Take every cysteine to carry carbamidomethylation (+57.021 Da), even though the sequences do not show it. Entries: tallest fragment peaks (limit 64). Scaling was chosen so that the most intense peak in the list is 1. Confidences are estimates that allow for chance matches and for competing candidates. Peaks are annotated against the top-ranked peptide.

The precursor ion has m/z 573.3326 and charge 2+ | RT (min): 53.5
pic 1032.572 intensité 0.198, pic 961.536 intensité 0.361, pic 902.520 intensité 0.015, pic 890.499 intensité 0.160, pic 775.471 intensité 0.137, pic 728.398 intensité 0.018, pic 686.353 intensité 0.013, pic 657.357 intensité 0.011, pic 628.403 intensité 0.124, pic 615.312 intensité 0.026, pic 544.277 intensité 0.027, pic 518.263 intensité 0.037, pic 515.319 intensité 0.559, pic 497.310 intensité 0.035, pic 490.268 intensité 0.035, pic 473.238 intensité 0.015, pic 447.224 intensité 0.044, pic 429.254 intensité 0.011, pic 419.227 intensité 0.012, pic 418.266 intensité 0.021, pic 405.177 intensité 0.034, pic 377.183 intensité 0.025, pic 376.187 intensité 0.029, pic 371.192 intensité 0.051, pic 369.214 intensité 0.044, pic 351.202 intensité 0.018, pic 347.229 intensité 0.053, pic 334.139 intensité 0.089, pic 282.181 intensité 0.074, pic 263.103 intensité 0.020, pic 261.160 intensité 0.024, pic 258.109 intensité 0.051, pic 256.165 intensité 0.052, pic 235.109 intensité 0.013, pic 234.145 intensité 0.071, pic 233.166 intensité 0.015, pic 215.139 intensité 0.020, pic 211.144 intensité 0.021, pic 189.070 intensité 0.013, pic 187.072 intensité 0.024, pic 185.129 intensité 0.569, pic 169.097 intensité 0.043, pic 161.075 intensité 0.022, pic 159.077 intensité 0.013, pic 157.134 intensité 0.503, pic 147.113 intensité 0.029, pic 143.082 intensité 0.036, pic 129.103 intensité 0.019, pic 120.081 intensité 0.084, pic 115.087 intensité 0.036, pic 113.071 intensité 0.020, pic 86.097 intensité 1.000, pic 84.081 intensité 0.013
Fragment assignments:
84.081: K-NH3 immonium
86.097: L/I immonium
115.087: internal AA-CO
120.081: F immonium
129.103: y1-H2O
143.082: internal AA
147.113: y1
157.134: a2
159.077: internal AD-CO
169.097: internal PA
185.129: b2
187.072: internal AD
211.144: internal LP
233.166: internal FL-CO
234.145: y2
235.109: internal DF-CO
256.165: b3
258.109: internal AAD
261.160: internal FL
263.103: internal DF
282.181: internal LPA
334.139: internal ADF
347.229: y3
369.214: internal PALS
371.192: b4
376.187: internal DFL
405.177: internal AADF
418.266: y4
429.254: internal FLPA
447.224: internal ADFL
473.238: internal DFLP
490.268: a5
497.310: y5-H2O
515.319: y5
518.263: b5
628.403: y6
728.398: b7
775.471: y7
890.499: y8
961.536: y9
1032.572: y10
Matches: {"IAADFLPALSK": 0.99}
Molecular formula: C54H88N12O15 | Calculated monoisotopic mass: 1144.6492 Da | Precursor mass error: +1.3 ppm | Cleavages seen: 10 of 10 | Residues whose order the peaks leave open: none

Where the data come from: The sample was taken from Photorhabdus laumondii. Digested with trypsin. Spectrometer: Q Exactive.